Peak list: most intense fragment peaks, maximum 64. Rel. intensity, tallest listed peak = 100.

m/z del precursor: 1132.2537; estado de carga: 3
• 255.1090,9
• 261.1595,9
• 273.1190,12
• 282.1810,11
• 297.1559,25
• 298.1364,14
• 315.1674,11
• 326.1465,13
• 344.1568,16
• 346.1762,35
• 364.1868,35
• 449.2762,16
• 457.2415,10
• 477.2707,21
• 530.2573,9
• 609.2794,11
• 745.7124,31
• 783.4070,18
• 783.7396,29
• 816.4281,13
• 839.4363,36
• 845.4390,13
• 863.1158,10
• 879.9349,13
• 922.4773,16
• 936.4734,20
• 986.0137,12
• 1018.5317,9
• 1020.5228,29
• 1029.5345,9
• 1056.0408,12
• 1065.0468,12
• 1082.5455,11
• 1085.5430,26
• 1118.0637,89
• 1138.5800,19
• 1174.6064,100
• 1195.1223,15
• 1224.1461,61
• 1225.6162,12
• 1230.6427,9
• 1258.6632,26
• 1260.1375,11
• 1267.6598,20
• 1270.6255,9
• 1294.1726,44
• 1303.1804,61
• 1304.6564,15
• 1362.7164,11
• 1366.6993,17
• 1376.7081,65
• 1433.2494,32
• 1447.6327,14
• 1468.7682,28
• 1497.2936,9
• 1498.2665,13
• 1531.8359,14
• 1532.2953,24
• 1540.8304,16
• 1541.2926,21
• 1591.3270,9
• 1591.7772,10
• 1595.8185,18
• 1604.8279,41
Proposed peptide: LSYLPGPGHYPQVERPAETAALVSAFLAGSQPA
Probability correct: 0.99
Other contenders: -
Molecular formula: C155H236N40O46 | Error: +1.0 ppm | Precursor neutral mass: 3393.739 Da | Order taken from the database: L1-Y3, P5-H9, P11-A20, P32-A33
Ions assigned: {"GSQ-18 internal": 255.1090, "FL internal": 261.1595, "GSQ internal": 273.1190, "y3-18": 297.1559, "y3-17": 298.1364, "y3": 315.1674, "AGSQ internal": 344.1568, "b3-18": 346.1762, "b3": 364.1868, "a4": 449.2762, "b4": 477.2707, "y6": 530.2573, "PGPGHY internal": 609.2794, "b9": 922.4773, "y11-18": 1029.5345, "b20^2+": 1082.5455, "b10": 1085.5430, "b21^2+": 1118.0637, "b22^2+": 1174.6064, "b23^2+": 1224.1461, "b24^2+": 1267.6598, "b25-18^2+": 1294.1726, "b25^2+": 1303.1804, "b26^2+": 1376.7081, "b27^2+": 1433.2494, "b28^2+": 1468.7682, "b29^2+": 1497.2936, "b30-17^2+": 1532.2953, "b31-18^2+": 1595.8185, "b31^2+": 1604.8279}

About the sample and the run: Organism of origin: Myxococcus xanthus DK 1622. Sample conditions: strain: DK1622 derivative. Digest: trypsin. The peptides were measured on Q Exactive.